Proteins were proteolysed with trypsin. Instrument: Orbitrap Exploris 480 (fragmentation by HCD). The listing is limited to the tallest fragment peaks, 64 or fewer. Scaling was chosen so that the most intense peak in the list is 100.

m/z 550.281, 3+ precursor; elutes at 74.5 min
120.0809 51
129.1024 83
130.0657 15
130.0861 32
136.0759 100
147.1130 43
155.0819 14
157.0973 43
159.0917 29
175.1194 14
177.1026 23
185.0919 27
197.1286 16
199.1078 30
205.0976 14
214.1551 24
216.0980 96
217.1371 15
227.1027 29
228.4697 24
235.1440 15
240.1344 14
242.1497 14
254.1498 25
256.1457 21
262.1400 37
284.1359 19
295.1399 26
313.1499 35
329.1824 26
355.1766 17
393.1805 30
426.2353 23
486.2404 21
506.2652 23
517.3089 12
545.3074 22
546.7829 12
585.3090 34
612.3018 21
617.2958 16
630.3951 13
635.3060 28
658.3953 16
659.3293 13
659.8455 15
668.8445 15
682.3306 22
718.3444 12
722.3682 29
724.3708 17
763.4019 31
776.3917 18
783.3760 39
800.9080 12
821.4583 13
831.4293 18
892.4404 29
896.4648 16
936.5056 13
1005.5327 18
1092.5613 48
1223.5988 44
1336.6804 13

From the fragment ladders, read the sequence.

With m/z 550.281 and charge 3+, the precursor has a neutral mass of 1647.821 Da.

y series | from C-terminus | start H2O + H+ (19.018):
y1 147.1130: +128.0952 = K
y2 262.1400: +115.0270 = D
y3 393.1805: +131.0405 = M
y4 506.2652: +113.0847 = L/I
y5 635.3060: +129.0408 = E
y6 763.4019: +128.0959 = K
y7 892.4404: +129.0385 = E
y8 1005.5327: +113.0923 = L/I
y9 1092.5613: +87.0286 = S
y10 1223.5988: +131.0375 = M
y11 1336.6804: +113.0816 = L/I
Difference between MH+ and the last y ion: 312.15 = residues not identified by this step

Beginning at a proton (1.007), read the b ions from the N-terminus:
b2 185.0919: +184.0846 = a mass that would fit P + S
b3 313.1499: +128.0580 = Q
b4 426.2353: +113.0854 = L/I

Combined: [184.0846]QLMSLEKELMDK. These steps give only the mass of each gap. Leu and Ile weigh the same, so both are written L.

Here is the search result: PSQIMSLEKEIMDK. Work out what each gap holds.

184.0846 Da is PS, whose residues add up to 184.085.
Peptide mass: 1647.821 Da (calculated).

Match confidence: high, 99%
Peak identities: y1 147.1130, y2 262.1400, y3 393.1805, y4 506.2652, y5 635.3060, y6 763.4019, y7 892.4404, y8 1005.5327, y9 1092.5613, y9(2+) 546.7829, y10 1223.5988, y10(2+) 612.3018, y11 1336.6804, y11(2+) 668.8445, y13(2+) 776.3917, b2 185.0919, b3 313.1499, b4 426.2353, y1-H2O 129.1024, y1-NH3 130.0861, y5-H2O 617.2958, y11-H2O(2+) 659.8455, b3-H2O 295.1399, a2 157.0973, internal-SQI 329.1824